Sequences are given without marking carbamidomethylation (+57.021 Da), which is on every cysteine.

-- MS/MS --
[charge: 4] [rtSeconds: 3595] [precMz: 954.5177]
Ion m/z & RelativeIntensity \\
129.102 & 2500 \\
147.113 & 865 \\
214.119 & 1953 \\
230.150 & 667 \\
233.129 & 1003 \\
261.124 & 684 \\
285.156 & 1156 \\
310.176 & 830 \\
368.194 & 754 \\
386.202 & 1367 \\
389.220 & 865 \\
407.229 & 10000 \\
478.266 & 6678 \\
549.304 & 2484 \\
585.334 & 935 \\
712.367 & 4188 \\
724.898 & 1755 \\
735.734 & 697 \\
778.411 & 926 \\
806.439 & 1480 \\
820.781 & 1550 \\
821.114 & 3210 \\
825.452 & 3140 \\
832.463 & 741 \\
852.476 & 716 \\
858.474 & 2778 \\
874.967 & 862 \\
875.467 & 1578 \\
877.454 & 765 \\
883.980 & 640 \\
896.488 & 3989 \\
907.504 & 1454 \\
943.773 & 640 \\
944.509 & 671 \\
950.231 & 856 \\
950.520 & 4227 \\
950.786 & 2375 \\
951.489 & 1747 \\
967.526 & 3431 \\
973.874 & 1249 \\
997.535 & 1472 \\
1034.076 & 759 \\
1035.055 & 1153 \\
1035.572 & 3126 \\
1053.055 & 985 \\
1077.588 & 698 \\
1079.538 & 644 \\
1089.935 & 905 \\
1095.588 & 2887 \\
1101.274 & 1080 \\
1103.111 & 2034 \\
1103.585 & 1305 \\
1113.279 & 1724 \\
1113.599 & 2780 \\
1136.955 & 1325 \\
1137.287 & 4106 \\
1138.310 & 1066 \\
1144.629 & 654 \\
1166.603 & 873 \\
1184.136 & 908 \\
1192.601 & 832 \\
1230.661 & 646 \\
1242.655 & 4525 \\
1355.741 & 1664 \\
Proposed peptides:
- VNATKAYEMALKKYHGWIVQKIFQAALYAAPYK [high]
PTMs: none
Molecular formula: C182H276N44O44S
Monoisotopic mass: 3814.0433 Da
Bonds covered: 26 of 32
Marked peaks: 147.113 y1, 310.176 y2, 407.229 y3, 478.266 y4, 549.304 y5, 712.367 y6, 825.452 y7, 896.488 y8, 967.526 y9, 1095.588 y10, 1242.655 y11, 1355.741 y12, 1034.076 y18^2+, 1184.136 y20^2+, 832.463 y21^3+, 1077.588 y27^3+, 1101.274 y28^3+, 214.119 b2, 285.156 b3, 386.202 b4, 585.334 b6, 877.454 b8, 1079.538 b10, 1192.601 b11, 724.898 b13^2+, 806.439 b14^2+, 874.967 b15^2+, 1053.055 b18^2+, 1166.603 b20^2+, 1230.661 b21^2+, 820.781 b21^3+, 858.474 b22^3+, 907.504 b23^3+, 973.874 b25^3+, 997.535 b26^3+, 1113.279 b29^3+, 1136.955 b30^3+, 129.102 y1-H2O, 389.220 y3-H2O, 368.194 b4-H2O, 230.150 int TK, 233.129 int PY-CO, 261.124 int PY, 821.114 b21^3+ isotope, 875.467 b15^2+ isotope, 1137.287 b30^3+ isotope

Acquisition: The sample was sourced from Homo sapiens. Proteins were proteolysed with trypsin. The peptide ions were fragmented by HCD.